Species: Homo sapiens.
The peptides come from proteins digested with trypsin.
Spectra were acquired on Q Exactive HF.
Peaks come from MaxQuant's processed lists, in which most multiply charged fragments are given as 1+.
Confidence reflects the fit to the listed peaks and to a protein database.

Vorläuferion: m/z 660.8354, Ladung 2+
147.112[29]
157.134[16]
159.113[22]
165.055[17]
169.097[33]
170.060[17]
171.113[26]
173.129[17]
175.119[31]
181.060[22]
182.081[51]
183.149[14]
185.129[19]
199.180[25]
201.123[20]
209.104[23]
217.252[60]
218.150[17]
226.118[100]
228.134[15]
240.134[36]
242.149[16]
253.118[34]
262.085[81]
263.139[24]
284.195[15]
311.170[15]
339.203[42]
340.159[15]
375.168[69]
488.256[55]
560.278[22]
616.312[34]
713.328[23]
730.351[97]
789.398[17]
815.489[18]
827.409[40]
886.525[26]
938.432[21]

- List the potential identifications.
  NM[Oxidation]LLQNPQLAY
Confidence: confident
Other candidates: none close

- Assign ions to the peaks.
  y1	182.081
y2	253.118
b2	262.085
b3-CH4SO	311.170
PQL internal	339.203
QNP internal	340.159
b3	375.168
b4	488.256
b5	616.312
b6-NH3	713.328
b6	730.351
b7	827.409
b8-NH3	938.432

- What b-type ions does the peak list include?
  b2, b3, b4, b5, b6 and b7.

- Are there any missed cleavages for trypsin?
  There are none.

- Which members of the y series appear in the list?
  y1 and y2.